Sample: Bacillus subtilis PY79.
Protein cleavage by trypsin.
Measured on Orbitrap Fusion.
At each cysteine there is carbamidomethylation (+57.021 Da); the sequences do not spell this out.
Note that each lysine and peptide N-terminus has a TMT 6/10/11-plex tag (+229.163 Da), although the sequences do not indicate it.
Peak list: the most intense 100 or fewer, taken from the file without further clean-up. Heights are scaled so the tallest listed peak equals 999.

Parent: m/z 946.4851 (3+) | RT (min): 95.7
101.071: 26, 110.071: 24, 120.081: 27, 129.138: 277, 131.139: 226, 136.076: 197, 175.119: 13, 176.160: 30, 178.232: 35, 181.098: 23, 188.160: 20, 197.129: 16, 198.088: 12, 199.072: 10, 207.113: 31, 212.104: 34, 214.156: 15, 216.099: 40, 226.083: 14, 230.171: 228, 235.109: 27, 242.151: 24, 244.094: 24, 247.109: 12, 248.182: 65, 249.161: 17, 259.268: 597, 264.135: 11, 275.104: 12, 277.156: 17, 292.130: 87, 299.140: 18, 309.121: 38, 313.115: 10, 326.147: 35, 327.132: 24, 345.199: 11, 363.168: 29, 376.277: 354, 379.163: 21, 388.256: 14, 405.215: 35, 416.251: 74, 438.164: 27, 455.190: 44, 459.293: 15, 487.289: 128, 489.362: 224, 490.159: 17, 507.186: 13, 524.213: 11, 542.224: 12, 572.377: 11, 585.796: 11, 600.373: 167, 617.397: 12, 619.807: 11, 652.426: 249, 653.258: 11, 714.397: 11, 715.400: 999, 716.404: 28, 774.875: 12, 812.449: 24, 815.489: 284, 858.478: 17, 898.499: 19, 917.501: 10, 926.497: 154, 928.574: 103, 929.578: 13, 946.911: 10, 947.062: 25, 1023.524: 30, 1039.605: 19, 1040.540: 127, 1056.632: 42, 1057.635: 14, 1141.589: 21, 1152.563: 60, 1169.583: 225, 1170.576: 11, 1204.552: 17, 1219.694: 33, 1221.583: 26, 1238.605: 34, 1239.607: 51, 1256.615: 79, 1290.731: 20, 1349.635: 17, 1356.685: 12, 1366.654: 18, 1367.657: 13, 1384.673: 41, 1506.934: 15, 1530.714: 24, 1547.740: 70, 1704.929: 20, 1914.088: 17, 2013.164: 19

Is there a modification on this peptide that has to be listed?
No, none.

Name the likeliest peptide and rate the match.
WALDPNNESQYAYQLYYIK
Estimated probability: 90%

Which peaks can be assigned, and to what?
mz,ion
715.40,b4
376.28,y1
815.49,y4
129.14,tag reporter
652.43,y3
230.17,whole tag
131.14,tag reporter
1169.58,b8
489.36,y2
136.08,Y immonium
600.37,b3
926.50,b6
487.29,b2
1040.54,b7
928.57,y5
292.13,int(QY)
1256.62,b9
416.25,b1
1547.74,b11
1152.56,b8-NH3
1239.61,b9-H2O 13C
455.19,int(PNNE)
1056.63,y6
1384.67,b10
216.10,int(SQ)
326.15,int(PNN)
405.22,int(YQL)
1238.61,b9-H2O
212.10,int(PN)
1219.69,y7
207.11,int(YA-CO)
363.17,int(QYA)
716.40,b4 13C
235.11,int(YA)
101.07,Q immonium
242.15,int(QL)
327.13,int(YY)
244.09,int(NE)
1530.71,b11-NH3
812.45,b5
1141.59,a8
379.16,int(SQY)
1290.73,y8
898.50,a6
1039.61,y6-NH3
299.14,int(YY-CO)
1366.65,b10-H2O
249.16,int(LY-CO)
277.16,int(LY)
214.16,int(QL-CO)
459.29,a2
226.08,int(NE-H2O)
388.26,a1
1057.64,y6 13C
1367.66,b10-H2O 13C
929.58,y5 13C
1356.69,a10
198.09,int(SQ-H2O)
542.22,int(PNNES)
264.14,int(QY-CO)
1170.58,b8 13C
572.38,a3